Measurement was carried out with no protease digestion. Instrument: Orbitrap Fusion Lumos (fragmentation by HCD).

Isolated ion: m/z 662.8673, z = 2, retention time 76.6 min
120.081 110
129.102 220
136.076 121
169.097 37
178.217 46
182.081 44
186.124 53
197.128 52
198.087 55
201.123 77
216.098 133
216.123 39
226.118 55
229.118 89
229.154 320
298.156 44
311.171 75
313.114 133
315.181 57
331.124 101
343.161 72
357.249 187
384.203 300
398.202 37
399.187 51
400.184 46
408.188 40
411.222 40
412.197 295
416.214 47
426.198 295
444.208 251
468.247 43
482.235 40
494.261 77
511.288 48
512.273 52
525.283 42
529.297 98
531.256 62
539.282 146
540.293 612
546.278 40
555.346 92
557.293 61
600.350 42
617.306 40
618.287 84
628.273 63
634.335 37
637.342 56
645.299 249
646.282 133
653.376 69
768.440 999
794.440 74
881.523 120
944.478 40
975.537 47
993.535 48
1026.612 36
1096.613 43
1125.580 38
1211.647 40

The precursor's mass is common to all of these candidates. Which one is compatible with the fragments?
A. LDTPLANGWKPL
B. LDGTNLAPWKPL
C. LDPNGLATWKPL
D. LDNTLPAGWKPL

Option D. Matched ions (b and y): 7 for A, 5 for B, 5 for C and 11 for D.

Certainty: 99%
Fragment annotation: 169.10 = PA internal, 198.09 = NT-H2O internal, 201.12 = a2, 216.10 = NT internal, 226.12 = PAG internal, 229.12 = b2, 229.15 = y2, 313.11 = DNT-H2O internal, 315.18 = WK internal, 331.12 = DNT internal, 343.16 = b3, 357.25 = y3, 412.20 = PAGW internal, 416.21 = a4, 426.20 = b4-H2O, 444.21 = b4, 529.30 = a5, 539.28 = b5-H2O, 540.29 = y10-NH3++, 557.29 = b5, 600.35 = y5, 637.34 = PAGWKP internal, 768.44 = y7, 881.52 = y8, 1096.61 = y10, 1211.65 = y11